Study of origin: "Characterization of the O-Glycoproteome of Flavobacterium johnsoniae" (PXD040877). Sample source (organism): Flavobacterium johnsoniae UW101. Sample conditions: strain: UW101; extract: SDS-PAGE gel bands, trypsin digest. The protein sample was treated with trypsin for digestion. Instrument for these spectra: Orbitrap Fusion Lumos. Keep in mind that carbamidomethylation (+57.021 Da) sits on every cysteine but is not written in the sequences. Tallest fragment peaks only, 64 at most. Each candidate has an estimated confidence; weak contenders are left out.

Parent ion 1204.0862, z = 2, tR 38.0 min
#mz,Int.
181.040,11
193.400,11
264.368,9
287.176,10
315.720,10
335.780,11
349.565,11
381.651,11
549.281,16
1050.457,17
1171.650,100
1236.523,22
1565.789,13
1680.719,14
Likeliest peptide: IGNEGANADHAADPILLADITCR
Chance of being right: 60%
Measured neutral mass: 2406.158 Da
Fragment matches:
m/z 549.28: y4
m/z 1171.65: y10
m/z 1050.46: b11
m/z 1236.52: b13 +AD